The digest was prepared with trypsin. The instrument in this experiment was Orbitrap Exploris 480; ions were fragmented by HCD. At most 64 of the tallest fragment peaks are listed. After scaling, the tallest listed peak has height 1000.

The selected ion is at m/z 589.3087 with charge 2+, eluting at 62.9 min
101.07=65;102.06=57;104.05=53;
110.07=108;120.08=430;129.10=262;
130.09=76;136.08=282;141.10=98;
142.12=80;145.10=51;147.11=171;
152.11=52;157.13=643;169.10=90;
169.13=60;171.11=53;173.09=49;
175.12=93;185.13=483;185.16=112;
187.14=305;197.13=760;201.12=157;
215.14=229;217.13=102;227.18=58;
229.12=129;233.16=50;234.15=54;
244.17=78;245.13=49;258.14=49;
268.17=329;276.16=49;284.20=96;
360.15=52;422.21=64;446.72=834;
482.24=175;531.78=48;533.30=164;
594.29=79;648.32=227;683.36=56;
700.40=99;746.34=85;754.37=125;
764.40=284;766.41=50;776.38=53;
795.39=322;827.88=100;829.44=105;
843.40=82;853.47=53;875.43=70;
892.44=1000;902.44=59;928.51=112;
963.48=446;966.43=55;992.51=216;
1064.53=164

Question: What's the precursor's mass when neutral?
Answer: Using (m/z − 1.00728) × 2, the mass is 1176.603 Da.

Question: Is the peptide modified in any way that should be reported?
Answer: No modification to report.

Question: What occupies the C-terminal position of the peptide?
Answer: That is lysine (K).

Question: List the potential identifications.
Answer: LTAPFDGSIEK (prob. 0.99)

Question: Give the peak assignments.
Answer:
| m/z | ion |
|---|---|
| 892.44 | y8 |
| 446.72 | y8^2 |
| 197.13 | b2-18 |
| 963.48 | y9 |
| 120.08 | imm F |
| 268.17 | b3-18 |
| 795.39 | y7 |
| 187.14 | a2 |
| 129.10 | y1-18 |
| 215.14 | b2 |
| 648.32 | y6 |
| 482.24 | y9^2 |
| 147.11 | y1 |
| 1064.53 | y10 |
| 533.30 | y5 |
| 201.12 | internal SI |
| 217.13 | internal PF-28 |
| 141.10 | internal AP-28 |
| 169.10 | internal AP |
| 130.09 | y1-17 |
| 102.06 | imm E |
| 360.15 | internal PFD |
| 145.10 | internal TA-28 |
| 276.16 | y2 |
| 258.14 | y2-18 |
| 173.09 | internal TA |
| 245.13 | internal PF |

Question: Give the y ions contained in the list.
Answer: y1, y2, y5, y6, y7, y8, y9 and y10.

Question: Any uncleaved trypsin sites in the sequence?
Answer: Zero.

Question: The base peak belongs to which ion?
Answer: m/z 892.44, ion y8, the last 8 residues (PFDGSIEK), charge 1+.

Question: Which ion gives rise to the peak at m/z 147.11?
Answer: The ion y1 gives the peak at m/z 147.11; it corresponds to the last residue (K), charge 1+.